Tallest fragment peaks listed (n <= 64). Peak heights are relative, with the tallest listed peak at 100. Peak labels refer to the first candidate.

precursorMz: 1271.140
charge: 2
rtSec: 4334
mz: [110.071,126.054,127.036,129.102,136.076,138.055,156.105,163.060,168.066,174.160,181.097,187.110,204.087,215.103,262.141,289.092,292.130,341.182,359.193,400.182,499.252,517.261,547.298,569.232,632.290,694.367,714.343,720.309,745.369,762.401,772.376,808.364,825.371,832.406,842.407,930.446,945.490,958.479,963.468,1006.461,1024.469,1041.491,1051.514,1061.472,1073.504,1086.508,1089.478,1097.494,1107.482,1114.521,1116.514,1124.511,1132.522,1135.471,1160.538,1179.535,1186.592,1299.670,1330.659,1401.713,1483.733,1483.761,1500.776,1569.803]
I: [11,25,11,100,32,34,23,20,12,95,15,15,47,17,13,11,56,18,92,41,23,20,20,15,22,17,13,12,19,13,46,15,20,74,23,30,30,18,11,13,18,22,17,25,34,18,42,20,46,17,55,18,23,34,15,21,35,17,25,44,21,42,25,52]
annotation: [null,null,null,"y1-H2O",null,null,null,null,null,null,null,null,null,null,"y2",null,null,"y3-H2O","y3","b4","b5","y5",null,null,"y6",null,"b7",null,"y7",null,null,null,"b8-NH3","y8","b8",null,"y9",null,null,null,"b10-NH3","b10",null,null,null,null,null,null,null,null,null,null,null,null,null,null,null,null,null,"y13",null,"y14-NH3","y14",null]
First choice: ANVDVTNQQAVDDLLLSLDGTPN[+0.9840]K
Chance of being right: 75%
Measured neutral mass: 2540.265 Da

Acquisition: Protease used: trypsin.